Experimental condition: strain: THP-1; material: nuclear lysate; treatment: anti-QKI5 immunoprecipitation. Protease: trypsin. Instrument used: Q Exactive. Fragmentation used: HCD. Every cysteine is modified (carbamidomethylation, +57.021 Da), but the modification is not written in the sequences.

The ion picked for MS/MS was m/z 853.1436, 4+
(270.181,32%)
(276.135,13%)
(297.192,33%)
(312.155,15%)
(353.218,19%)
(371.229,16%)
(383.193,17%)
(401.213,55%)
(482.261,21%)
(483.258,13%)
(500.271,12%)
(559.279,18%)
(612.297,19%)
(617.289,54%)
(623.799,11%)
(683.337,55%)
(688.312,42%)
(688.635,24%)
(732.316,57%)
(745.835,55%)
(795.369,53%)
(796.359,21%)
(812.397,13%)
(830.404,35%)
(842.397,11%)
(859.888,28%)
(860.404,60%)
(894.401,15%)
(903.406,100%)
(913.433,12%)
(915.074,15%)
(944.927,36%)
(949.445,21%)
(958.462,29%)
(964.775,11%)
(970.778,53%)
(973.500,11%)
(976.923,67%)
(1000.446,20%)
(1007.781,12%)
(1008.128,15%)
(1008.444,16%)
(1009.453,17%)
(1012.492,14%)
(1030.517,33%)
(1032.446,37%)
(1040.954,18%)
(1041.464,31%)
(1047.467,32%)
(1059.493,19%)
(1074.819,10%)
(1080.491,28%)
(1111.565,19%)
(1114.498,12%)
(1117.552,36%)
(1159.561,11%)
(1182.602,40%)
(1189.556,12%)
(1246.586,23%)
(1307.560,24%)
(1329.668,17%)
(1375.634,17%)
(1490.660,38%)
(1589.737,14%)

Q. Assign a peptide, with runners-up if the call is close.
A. AVVTEPAKGEEAFQM[Oxidation]SEVDEESGLKDSEPER (secure)

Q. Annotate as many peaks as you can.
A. 903.41 (y16^2+), 976.92 (y17^2+), 860.40 (y7), 732.32 (y6), 401.21 (y3), 745.84 (y13^2+), 617.29 (y5), 970.78 (y26^3+), 795.37 (y14^2+), 1182.60 (b12), 1490.66 (y13), 1032.45 (y18-17^2+), 944.93 (y17-64^2+), 1117.55 (y10), 297.19 (internal PAK), 1030.52 (y9), 1047.47 (y28^3+), 270.18 (b3), 1041.46 (y18^2+ isotope), 1080.49 (y29^3+), 859.89 (y15^2+), 1307.56 (y23^2+), 1246.59 (y11), 482.26 (b5-18), 612.30 (internal PAKGEE), 353.22 (b4-18), 1111.57 (b11), 559.28 (y10^2+), 1040.95 (y18^2+), 1375.63 (y12), 1329.67 (b13), 1009.45 (b19-17^2+), 371.23 (b4), 894.40 (y16-18^2+), 1589.74 (y14), 483.26 (internal PAKGE), 276.14 (internal FQ), 500.27 (b5), 973.50 (y8), 842.40 (y7-18), 623.80 (y11^2+)

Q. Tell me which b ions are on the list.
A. b3, b4, b5, b11, b12 and b13.